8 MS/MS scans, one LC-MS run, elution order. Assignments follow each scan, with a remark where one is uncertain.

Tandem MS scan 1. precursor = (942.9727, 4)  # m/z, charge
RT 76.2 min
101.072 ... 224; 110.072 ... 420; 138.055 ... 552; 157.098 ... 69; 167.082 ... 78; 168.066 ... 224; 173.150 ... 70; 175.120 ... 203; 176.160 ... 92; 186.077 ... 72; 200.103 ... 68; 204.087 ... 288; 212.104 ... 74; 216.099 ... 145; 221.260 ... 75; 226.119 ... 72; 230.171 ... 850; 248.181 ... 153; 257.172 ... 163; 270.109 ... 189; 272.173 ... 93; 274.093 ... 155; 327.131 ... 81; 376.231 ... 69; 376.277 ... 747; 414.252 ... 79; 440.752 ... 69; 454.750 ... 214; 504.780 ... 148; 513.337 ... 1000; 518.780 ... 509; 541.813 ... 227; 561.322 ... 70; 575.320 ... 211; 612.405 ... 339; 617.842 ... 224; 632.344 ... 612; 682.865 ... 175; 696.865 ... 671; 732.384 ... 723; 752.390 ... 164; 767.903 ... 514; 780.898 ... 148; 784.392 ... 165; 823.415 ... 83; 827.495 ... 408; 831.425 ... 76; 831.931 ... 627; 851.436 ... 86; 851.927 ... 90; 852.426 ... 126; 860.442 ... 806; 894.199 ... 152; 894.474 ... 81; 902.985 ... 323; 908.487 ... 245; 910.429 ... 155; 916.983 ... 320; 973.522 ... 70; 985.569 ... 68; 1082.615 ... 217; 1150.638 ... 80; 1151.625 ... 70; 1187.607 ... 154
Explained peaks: {"y1": 376.28, "y2": 513.34, "y2 2+": 257.17, "y3": 612.41, "y5": 827.50, "y5 2+": 414.25, "y7": 985.57, "y8": 1082.62, "y8 2+": 541.81, "b5": 908.49, "b5 2+": 454.75, "b6 2+": 518.78, "b7 2+": 575.32, "b8 2+": 632.34, "b9 2+": 696.87, "b10 2+": 732.38, "b11 2+": 767.90, "b12 2+": 831.93, "b13 2+": 860.44, "b14 2+": 916.98, "b15 2+": 973.52, "y13-H3PO4 2+": 784.39, "b12-NH3 2+": 823.42, "b13-H2O 2+": 851.44, "b13-NH3 2+": 851.93, "int AQ": 200.10, "int GPG": 212.10, "int SQ": 216.10, "int PGD": 270.11, "int GPGD": 327.13, "immonium Q": 101.07, "immonium H": 110.07, "cleaved tag": 230.17, "b13-NH3 2+ isotope": 852.43}
Candidate: [TMT6plex]-RQQHEQLNEAAQGILTGPGDM[Oxidation]S[Phospho]PSASQVHK[TMT6plex] (probable, 95%)
Calculated mass: 3767.8456 Da

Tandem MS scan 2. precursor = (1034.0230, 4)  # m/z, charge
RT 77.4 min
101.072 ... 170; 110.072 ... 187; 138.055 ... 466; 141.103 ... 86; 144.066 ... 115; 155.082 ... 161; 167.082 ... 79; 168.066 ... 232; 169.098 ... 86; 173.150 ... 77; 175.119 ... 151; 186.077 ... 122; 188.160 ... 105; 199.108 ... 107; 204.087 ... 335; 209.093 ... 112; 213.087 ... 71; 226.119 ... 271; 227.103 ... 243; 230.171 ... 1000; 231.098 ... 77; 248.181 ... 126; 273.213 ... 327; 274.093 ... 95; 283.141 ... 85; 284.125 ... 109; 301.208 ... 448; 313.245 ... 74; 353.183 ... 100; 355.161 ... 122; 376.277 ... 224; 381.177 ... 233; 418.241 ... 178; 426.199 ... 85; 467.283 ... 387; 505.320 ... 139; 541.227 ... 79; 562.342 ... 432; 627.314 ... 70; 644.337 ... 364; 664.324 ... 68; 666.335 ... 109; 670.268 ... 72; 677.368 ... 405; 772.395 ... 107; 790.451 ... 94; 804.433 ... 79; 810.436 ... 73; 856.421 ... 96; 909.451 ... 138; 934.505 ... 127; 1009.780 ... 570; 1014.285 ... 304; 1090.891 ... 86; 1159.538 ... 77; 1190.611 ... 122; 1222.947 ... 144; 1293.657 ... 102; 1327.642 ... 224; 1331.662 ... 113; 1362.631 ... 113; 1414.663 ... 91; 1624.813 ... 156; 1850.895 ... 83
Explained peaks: {"y1": 175.12, "y4": 418.24, "y6": 644.34, "y7": 772.40, "y8": 909.45, "y10": 1159.54, "y12": 1327.64, "y12 2+": 664.32, "y13": 1414.66, "y15": 1624.81, "y17": 1850.90, "b1": 301.21, "b16 2+": 1190.61, "y6-NH3": 627.31, "b3-H3PO4": 467.28, "a1": 273.21, "int PEG": 284.13, "int QPE": 355.16, "immonium Q": 101.07, "immonium H": 110.07, "cleaved tag": 230.17}
Candidate: [TMT6plex]-APS[Phospho]PTTAAGEESC[Carbamidomethyl]K[TMT6plex]K[TMT6plex]PEPLSPASYHQPEGVSR (probable, 85%)
Calculated mass: 4132.0545 Da

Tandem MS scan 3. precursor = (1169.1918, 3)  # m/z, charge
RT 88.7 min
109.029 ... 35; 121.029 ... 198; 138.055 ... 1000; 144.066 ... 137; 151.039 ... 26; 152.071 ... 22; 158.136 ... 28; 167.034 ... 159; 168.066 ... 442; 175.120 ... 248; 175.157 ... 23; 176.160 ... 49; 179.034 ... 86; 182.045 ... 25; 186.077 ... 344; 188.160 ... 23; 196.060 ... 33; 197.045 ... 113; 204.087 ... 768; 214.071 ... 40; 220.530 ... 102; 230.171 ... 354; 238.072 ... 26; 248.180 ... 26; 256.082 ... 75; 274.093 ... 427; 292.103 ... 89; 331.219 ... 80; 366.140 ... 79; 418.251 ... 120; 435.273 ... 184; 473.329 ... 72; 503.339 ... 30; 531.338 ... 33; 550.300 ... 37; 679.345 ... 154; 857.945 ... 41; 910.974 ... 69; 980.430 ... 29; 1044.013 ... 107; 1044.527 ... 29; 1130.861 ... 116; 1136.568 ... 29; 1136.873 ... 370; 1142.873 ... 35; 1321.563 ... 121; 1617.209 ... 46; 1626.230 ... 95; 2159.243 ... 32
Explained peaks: {"y1": 175.12, "y3": 435.27, "y4": 550.30, "y5": 679.35, "y8": 980.43, "b1": 331.22, "b2": 418.25, "b3": 531.34, "b12 2+": 857.95, "b15 2+": 1044.01, "y12-H3PO4": 1321.56, "a3": 503.34, "cleaved tag": 230.17}
Candidate: [TMT6plex]-TSIGSSSSEEYK[TMT6plex]QEDSQGS[Phospho]GEDEDFIR (possible, 60%); [TMT6plex]-TSIGSSSSEEYK[TMT6plex]QEDS[Phospho]QGSGEDEDFIR (unlikely, 30%)

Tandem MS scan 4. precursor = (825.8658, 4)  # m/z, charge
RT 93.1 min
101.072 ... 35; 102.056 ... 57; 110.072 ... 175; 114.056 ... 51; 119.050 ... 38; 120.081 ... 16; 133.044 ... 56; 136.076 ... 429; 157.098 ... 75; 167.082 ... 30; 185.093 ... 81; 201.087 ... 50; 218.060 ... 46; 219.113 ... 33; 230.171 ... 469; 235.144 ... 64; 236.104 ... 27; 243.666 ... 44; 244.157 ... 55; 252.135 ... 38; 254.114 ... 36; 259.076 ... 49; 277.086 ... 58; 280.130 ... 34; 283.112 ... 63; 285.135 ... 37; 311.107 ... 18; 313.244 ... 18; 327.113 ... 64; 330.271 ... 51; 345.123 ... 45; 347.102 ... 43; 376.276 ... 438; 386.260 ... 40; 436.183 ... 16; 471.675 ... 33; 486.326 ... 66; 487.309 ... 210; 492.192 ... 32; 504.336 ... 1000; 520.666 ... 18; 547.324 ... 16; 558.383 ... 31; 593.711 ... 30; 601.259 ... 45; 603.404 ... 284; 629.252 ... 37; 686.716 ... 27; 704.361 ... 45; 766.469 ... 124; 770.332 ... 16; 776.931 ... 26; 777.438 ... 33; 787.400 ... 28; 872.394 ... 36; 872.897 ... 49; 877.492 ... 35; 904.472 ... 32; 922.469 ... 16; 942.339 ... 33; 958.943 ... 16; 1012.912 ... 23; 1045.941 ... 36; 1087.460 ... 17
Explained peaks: {"y1": 376.28, "y2": 504.34, "y3": 603.40, "y4": 766.47, "b1": 114.06, "b2": 201.09, "y2-H2O": 486.33, "y2-NH3": 487.31, "y2-NH3 2+": 244.16, "b3-H2O": 280.13, "b15-NH3 2+": 1012.91, "int SP-CO": 157.10, "int SP-H2O": 167.08, "int SP": 185.09, "int GC[Carbamidomethyl]": 218.06, "int EM[Oxidation]-H2O": 259.08, "int EM[Oxidation]": 277.09, "int M[Oxidation]Y-CO": 283.11, "int FH": 285.14, "int M[Oxidation]Y": 311.11, "int PSC[Carbamidomethyl]-H2O": 327.11, "int PSC[Carbamidomethyl]": 345.12, "int GC[Carbamidomethyl]E": 347.10, "int PSC[Carbamidomethyl]F": 492.19, "int PSC[Carbamidomethyl]FH": 629.25, "int K[TMT6plex]GC[Carbamidomethyl]E": 704.36, "immonium Q": 101.07, "immonium E": 102.06, "immonium H": 110.07, "immonium F": 120.08, "immonium C(cam)": 133.04, "immonium Y": 136.08, "cleaved tag": 230.17}
Candidate: [Acetyl]-ASPSC[Carbamidomethyl]FHSEDEDS[Phospho]LK[TMT6plex]GC[Carbamidomethyl]EM[Oxidation]YVQK[TMT6plex] (unlikely, 30%); [Acetyl]-ASPSC[Carbamidomethyl]FHS[Phospho]EDEDSLK[TMT6plex]GC[Carbamidomethyl]EM[Oxidation]YVQK[TMT6plex] (unlikely, 25%); [Acetyl]-ASPS[Phospho]C[Carbamidomethyl]FHSEDEDSLK[TMT6plex]GC[Carbamidomethyl]EM[Oxidation]YVQK[TMT6plex] (unlikely, 20%); [Acetyl]-AS[Phospho]PSC[Carbamidomethyl]FHSEDEDSLK[TMT6plex]GC[Carbamidomethyl]EM[Oxidation]YVQK[TMT6plex] (unlikely, 5%)

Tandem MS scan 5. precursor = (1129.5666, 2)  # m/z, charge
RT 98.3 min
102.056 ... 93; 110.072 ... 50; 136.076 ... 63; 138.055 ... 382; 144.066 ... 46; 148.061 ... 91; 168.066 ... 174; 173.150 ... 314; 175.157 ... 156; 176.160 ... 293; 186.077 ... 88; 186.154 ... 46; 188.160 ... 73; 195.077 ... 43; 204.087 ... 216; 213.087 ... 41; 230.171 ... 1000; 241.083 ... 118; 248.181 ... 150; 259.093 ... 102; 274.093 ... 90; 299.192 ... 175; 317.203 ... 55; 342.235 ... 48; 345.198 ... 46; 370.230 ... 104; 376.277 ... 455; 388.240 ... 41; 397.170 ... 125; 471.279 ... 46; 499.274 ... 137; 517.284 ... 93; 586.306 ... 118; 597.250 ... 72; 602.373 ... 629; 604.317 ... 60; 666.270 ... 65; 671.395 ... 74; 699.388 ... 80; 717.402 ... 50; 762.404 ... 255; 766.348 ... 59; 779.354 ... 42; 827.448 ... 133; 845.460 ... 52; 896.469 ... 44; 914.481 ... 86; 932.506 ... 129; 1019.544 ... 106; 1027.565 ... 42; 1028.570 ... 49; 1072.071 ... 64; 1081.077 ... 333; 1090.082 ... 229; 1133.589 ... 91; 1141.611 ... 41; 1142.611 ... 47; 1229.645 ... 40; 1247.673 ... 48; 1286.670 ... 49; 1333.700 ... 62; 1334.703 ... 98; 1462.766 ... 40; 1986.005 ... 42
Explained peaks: {"y1": 376.28, "y3": 602.37, "y4": 762.40, "y6": 932.51, "y7": 1019.54, "y8": 1133.59, "y10": 1333.70, "b1": 397.17, "b3": 597.25, "y9-NH3": 1229.65, "b2-H3PO4": 370.23, "b3-H3PO4": 499.27, "b4-H3PO4": 586.31, "b4-H2O": 666.27, "b5-H3PO4": 699.39, "b5-H2O": 779.35, "b6-H3PO4": 827.45, "b7-H3PO4": 914.48, "b8-H3PO4": 1027.57, "b9-H3PO4": 1141.61, "immonium E": 102.06, "cleaved tag": 230.17, "b8-H3PO4 isotope": 1028.57, "b9-H3PO4 isotope": 1142.61, "y10 isotope": 1334.70}
Candidate: [TMT6plex]-S[Phospho]AESLQSLNSGLC[Carbamidomethyl]PEK[TMT6plex] (probable, 95%)
Calculated mass: 2257.1067 Da

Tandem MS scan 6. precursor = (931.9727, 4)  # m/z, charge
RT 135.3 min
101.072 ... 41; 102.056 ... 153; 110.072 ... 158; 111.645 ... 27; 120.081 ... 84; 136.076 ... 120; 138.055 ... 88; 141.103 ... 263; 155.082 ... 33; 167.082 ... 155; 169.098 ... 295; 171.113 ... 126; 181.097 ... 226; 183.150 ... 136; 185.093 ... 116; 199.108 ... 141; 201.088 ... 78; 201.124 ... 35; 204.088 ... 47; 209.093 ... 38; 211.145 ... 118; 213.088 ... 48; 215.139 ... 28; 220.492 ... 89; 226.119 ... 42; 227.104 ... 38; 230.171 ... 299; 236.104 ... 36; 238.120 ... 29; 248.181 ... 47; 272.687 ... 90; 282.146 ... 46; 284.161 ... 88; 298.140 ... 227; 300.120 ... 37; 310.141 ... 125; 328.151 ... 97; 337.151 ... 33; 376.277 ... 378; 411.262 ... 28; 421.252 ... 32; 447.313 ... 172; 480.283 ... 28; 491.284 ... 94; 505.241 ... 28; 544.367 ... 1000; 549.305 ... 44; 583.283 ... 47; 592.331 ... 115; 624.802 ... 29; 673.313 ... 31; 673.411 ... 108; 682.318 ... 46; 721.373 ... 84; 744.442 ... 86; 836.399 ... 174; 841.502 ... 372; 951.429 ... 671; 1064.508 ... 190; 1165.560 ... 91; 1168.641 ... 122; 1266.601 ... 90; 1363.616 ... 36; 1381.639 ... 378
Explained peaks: {"y1": 376.28, "y2": 447.31, "y3": 544.37, "y3 2+": 272.69, "y4": 673.41, "y5": 744.44, "y6": 841.50, "y6 2+": 421.25, "y9": 1168.64, "b3": 491.28, "b4": 592.33, "b5": 721.37, "b6": 836.40, "b7": 951.43, "b8": 1064.51, "b9": 1165.56, "b10": 1266.60, "b11": 1381.64, "b11-H2O": 1363.62, "int PA-CO": 141.10, "int PS-H2O": 167.08, "int PA": 169.10, "int TP-CO": 171.11, "int TP-H2O": 181.10, "int PL-CO": 183.15, "int PS": 185.09, "int TP": 199.11, "int AE": 201.09, "int LS": 201.12, "int EP-H2O": 209.09, "int PL": 211.15, "int DP": 213.09, "int LT": 215.14, "int EP": 227.10, "int PSV": 284.16, "int EPA": 298.14, "int PTE-H2O": 310.14, "int PTE": 328.15, "int PLLS": 411.26, "immonium E": 102.06, "immonium F": 120.08, "cleaved tag": 230.17}
Candidate: [TMT6plex]-GGFTEDDLTTDPLLSTS[Phospho]PSVITPTEPAEPAK[TMT6plex] (possible, 45%); [TMT6plex]-GGFTEDDLTTDPLLSTSPSVIT[Phospho]PTEPAEPAK[TMT6plex] (unlikely, 25%); [TMT6plex]-GGFTEDDLTTDPLLS[Phospho]TSPSVITPTEPAEPAK[TMT6plex] (unlikely, 10%); [TMT6plex]-GGFTEDDLTTDPLLSTSPS[Phospho]VITPTEPAEPAK[TMT6plex] (unlikely, 10%)

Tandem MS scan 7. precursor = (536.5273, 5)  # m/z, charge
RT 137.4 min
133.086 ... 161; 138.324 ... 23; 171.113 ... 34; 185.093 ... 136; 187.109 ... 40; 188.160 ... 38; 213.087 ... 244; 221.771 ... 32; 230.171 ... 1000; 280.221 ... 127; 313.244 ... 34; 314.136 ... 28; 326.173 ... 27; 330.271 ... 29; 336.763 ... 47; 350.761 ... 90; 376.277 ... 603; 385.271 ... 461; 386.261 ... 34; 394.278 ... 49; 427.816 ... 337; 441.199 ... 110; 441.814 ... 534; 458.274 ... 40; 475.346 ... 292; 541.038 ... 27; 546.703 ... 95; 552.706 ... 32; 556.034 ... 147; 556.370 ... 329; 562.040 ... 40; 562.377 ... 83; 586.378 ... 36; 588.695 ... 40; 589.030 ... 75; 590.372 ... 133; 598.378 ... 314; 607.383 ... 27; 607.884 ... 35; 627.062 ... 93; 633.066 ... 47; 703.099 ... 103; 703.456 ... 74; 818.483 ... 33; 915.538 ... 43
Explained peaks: {"y1": 376.28, "y2": 475.35, "y3": 590.37, "y4": 703.46, "y5": 818.48, "y6": 915.54, "y6 2+": 458.27, "b2 2+": 350.76, "b9 3+": 588.70, "b3-H3PO4 2+": 385.27, "b4-H3PO4 2+": 441.81, "b7-H3PO4 2+": 598.38, "int PD-CO": 185.09, "int PD": 213.09, "int PTD": 314.14, "int PDL": 326.17, "int PDLD": 441.20, "int DLK[TMT6plex]": 586.38, "cleaved tag": 230.17, "b9 3+ isotope": 589.03}
Candidate: [TMT6plex]-K[TMT6plex]LS[Phospho]LPTDLK[TMT6plex]PDLDVK[TMT6plex] (probable, 95%)
Calculated mass: 2677.5842 Da

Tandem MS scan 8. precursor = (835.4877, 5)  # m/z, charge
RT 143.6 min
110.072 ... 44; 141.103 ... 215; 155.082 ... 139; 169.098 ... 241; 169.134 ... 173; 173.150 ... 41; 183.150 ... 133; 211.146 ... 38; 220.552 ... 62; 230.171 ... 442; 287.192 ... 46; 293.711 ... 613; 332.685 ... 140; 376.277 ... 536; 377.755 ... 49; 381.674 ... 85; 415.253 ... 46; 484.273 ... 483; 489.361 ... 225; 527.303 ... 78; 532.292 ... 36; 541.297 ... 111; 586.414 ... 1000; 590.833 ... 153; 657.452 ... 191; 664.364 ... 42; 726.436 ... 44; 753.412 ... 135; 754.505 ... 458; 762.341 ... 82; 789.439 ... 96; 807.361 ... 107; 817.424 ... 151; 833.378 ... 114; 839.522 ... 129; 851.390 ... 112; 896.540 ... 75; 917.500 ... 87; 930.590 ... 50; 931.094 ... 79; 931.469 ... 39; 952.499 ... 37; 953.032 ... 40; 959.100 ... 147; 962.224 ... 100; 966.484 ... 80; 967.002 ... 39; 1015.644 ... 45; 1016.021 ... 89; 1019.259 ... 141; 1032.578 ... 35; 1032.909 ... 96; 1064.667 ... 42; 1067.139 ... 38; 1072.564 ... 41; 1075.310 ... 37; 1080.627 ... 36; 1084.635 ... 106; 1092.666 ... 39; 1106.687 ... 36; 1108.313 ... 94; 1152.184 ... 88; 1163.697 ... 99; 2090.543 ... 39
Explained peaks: {"y1": 376.28, "y2": 489.36, "y3": 586.41, "y3 2+": 293.71, "y4": 657.45, "y5": 754.51, "y5 2+": 377.76, "y14 2+": 930.59, "y15 2+": 959.10, "y16 2+": 1015.64, "b1": 287.19, "b2": 415.25, "b6": 851.39, "b15 2+": 966.48, "b16 2+": 1016.02, "b17 2+": 1072.56, "b24 3+": 1032.58, "b3-H3PO4": 484.27, "b5-H2O": 762.34, "b6-H3PO4": 753.41, "b6-H2O": 833.38, "b12-H3PO4 2+": 789.44, "b15-H3PO4 2+": 917.50, "int AP-CO": 141.10, "int PG": 155.08, "int AP": 169.10, "int PI-CO": 183.15, "int PI": 211.15, "int PVK[TMT6plex]DLG": 839.52, "cleaved tag": 230.17, "y14 2+ isotope": 931.09, "b24 3+ isotope": 1032.91}
Candidate: [TMT6plex]-GQS[Phospho]PTAPGPTK[TMT6plex]DQGAVLLGPVK[TMT6plex]DLGPVAPAPIK[TMT6plex] (confident, 99%)
Calculated mass: 4172.3786 Da

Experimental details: The sample was sourced from Mus musculus. Sample conditions: method: TMT labelled, phosphopeptide enrichment, LC-MS/MS. Digestion was done with trypsin. Fragmented using HCD.